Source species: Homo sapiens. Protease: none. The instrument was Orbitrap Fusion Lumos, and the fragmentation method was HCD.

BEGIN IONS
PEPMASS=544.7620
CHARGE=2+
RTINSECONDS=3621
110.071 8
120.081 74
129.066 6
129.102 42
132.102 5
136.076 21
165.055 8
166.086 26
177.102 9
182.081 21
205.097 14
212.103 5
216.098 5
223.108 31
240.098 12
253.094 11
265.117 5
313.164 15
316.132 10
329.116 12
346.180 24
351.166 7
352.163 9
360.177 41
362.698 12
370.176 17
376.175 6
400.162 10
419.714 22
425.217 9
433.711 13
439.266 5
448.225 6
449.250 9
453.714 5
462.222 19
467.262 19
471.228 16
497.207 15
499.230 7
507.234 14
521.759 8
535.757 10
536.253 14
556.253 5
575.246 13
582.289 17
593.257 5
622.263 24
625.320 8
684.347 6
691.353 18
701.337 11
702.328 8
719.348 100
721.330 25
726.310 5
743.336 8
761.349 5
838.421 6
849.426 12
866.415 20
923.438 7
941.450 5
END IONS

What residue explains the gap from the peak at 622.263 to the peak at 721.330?
Measured gap 99.067 versus residue mass 99.068: a match to valine (V).

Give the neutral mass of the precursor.
Neutral mass: 1087.509 Da; formula: (m/z − 1.00728) × 2.

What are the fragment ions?
110.071 [H immonium]; 120.081 [F immonium]; 166.086 [y1]; 205.097 [y2-H2O]; 212.103 [a2]; 223.108 [y2]; 240.098 [b2]; 253.094 [internal DH]; 351.166 [b3-NH3]; 352.163 [y6-H2O^2+]; 360.177 [b6^2+]; 370.176 [y3]; 400.162 [internal DHF]; 425.217 [y7^2+]; 433.711 [b7^2+]; 439.266 [a4]; 449.250 [b4-H2O]; 453.714 [b8-NH3^2+]; 462.222 [b8^2+]; 467.262 [b4]; 499.230 [internal VDHF]; 507.234 [y4]; 535.757 [p-H2O^2+]; 536.253 [p-NH3^2+]; 582.289 [b5]; 622.263 [y5]; 691.353 [a6]; 701.337 [b6-H2O]; 702.328 [b6-NH3]; 719.348 [b6]; 721.330 [y6]; 838.421 [a7]; 849.426 [y7]; 866.415 [b7]; 923.438 [b8]

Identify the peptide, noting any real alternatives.
(-17.03)-QQKVDHFGF
Est. probability: 99%

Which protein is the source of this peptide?
Lysosomal Pro-X carboxypeptidase (PRCP, P42785), residues 54 to 62.

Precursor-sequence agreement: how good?
Using the theoretical m/z of 544.7616, one obtains an error of +0.7 ppm.